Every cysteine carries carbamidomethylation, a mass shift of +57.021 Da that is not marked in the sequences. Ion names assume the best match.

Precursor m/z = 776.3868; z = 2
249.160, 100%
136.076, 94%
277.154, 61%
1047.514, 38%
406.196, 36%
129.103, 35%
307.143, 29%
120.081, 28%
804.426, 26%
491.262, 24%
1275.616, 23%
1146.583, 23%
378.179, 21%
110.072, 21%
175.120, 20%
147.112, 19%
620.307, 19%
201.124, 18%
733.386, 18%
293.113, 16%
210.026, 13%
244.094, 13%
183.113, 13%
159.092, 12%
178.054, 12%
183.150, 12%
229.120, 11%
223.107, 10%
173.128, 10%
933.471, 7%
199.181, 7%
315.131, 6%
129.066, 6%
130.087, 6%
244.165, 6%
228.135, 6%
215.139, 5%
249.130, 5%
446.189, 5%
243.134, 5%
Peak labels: [(147.112, "y1 +K"), (307.143, "y2 +C"), (378.179, "y3 +A"), (491.262, "y4 +L"), (620.307, "y5 +E"), (733.386, "y6 +L"), (804.426, "y7 +A"), (933.471, "y8 +E"), (1047.514, "y9 +N"), (1146.583, "y10 +V"), (1275.616, "y11 +E"), (277.154, "b2 +LY"), (406.196, "b3 +E"), (129.103, "y1-18"), (130.087, "y1-17"), (249.160, "a2"), (201.124, "internal-EV-28"), (215.139, "internal-LE-28"), (229.120, "internal-EV"), (243.134, "internal-LE"), (244.094, "internal-NE"), (293.113, "internal-YE"), (315.131, "internal-NEA"), (136.076, "immonium Y")]
Call: LYEVNEALELACK
Match probability: 99%
Modifications: only the fixed ones
Formula: C68H110N16O23S
Error: -3.9 ppm
Explained intensity: 78%
Cleavages seen: 11 of 12
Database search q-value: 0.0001
Observed mass: 1550.759 Da
Stretches of unproven order: L1-Y2

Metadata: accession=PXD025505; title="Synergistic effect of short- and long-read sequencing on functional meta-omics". Experimental condition: organism: human gut metagenome; material: feces; clinical group: healthy; extract: protein fraction from sequential DNA/RNA/protein extraction, in-gel tryptic digest. Digestion was done with trypsin. The experiment used Q Exactive HF as its mass spectrometer.